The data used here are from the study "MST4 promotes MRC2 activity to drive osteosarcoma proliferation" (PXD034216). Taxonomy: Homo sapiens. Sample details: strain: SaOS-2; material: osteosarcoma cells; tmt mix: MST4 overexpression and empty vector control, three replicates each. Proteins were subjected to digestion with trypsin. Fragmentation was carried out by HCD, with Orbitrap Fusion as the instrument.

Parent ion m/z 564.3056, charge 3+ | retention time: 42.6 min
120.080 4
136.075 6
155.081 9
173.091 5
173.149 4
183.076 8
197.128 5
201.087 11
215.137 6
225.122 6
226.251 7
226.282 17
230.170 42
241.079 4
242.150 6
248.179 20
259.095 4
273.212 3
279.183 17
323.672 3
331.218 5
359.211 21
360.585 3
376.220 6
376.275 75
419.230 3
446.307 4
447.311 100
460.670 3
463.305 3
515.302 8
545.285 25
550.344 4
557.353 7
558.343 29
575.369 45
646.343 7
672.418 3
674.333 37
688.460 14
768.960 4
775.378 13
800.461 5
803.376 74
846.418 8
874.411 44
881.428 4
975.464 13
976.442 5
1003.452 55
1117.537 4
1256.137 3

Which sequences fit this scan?
[+229.1629]-EWEEAELQAK[+229.1629]
Certainty: 99%

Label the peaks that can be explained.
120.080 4 none
136.075 6 none
155.081 9 none
173.091 5 int. EA-CO
173.149 4 none
183.076 8 int. EA-H2O
197.128 5 none
201.087 11 int. EA
215.137 6 none
225.122 6 none
226.251 7 none
226.282 17 none
230.170 42 whole tag
241.079 4 none
242.150 6 int. LQ
248.179 20 none
259.095 4 none
273.212 3 none
279.183 17 none
323.672 3 none
331.218 5 a1+
359.211 21 b1+
360.585 3 none
376.220 6 none
376.275 75 y1+
419.230 3 none
446.307 4 none
447.311 100 y2+
460.670 3 none
463.305 3 none
515.302 8 none
545.285 25 b2+
550.344 4 none
557.353 7 none
558.343 29 y3-NH3+
575.369 45 y3+
646.343 7 a3+
672.418 3 none
674.333 37 b3+
688.460 14 y4+
768.960 4 none
775.378 13 a4+
800.461 5 y5-NH3+
803.376 74 b4+
846.418 8 a5+
874.411 44 b5+
881.428 4 none
975.464 13 a6+
976.442 5 none
1003.452 55 b6+
1117.537 4 none
1256.137 3 none

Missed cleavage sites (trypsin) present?
There are none.

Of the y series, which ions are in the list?
y1, y2, y3 and y4.

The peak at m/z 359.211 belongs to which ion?
The ion b1+ gives the peak at m/z 359.211; it corresponds to the first residue (E), charge 1+.

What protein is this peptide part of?
Amyloid beta precursor like protein 2 (APLP2, Q06481), residues 411 to 420.